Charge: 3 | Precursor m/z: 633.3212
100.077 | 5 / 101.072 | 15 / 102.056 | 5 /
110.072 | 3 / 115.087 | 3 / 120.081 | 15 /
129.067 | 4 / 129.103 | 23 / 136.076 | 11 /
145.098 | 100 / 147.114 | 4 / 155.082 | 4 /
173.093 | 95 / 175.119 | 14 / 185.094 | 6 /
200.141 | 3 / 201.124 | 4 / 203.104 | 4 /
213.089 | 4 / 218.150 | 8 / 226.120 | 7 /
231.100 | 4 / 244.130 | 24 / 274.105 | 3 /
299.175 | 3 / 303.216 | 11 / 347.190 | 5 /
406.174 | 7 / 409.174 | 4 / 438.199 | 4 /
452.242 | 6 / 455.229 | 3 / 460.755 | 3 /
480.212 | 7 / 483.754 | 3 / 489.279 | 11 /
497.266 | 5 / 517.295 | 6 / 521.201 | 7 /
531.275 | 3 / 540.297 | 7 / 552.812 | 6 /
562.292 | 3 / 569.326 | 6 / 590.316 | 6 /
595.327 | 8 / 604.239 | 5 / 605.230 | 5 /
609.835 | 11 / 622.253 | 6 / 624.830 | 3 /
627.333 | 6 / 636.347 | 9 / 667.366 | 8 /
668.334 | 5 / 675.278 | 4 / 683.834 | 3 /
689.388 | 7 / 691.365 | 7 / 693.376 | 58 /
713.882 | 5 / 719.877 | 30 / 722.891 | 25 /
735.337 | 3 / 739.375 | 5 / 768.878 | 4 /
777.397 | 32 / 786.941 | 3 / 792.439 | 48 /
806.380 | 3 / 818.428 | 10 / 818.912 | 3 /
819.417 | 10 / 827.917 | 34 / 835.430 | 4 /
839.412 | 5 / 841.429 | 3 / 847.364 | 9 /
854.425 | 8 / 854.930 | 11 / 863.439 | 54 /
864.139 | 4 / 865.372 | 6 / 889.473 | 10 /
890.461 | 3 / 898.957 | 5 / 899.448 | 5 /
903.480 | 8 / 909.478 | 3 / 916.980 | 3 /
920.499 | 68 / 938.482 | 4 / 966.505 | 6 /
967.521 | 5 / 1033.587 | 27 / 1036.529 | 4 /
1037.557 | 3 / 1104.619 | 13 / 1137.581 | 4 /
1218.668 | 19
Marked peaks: 101.072: imm(Q), 102.056: imm(E), 120.081: imm(F), 136.076: imm(Y), 145.098: a2, 155.082: b2-H2O, 173.093: b2, 175.119: y1, 226.120: b3-H2O, 244.130: b3, 274.105: int TDG, 299.175: int NAI, 303.216: y2, 347.190: y6++, 406.174: int GYNA, 452.242: y8-NH3++, 460.755: y8++, 489.279: y4, 517.295: y9++, 552.812: y10++, 609.835: y11++, 636.347: y5, 691.365: y12++, 693.376: y6, 719.877: y13++, 768.878: y14-NH3++, 777.397: y14++, 792.439: y7, 818.912: y15-H2O++, 827.917: y15++, 847.364: b9-H2O, 854.425: y16-H2O++, 854.930: y16-NH3++, 863.439: y16++, 865.372: b9, 898.957: y17++, 903.480: y8-NH3, 920.499: y8, 1033.587: y9, 1104.619: y10, 1218.668: y11
Best candidate: TAATDGYNAIQVGFGEKR
ID confidence: high, 99%
Theoretical neutral mass: 1896.9330 Da; Precursor error: +4.6 ppm; Explained intensity: 72%; Bond coverage: 16 of 17; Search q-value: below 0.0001; Organism: Acididesulfobacillus acetoxydans

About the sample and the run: The analysed material came from Acididesulfobacillus acetoxydans. Sample details: strain: DSM 29876; material: cells; medium: anoxic basal medium with glycerol and yeast extract; time: mid-exponential phase; treatment: sulfate as electron acceptor (20 mM sulfate). Protein cleavage by trypsin. Instrument: Orbitrap Exploris 480 (fragmentation by HCD).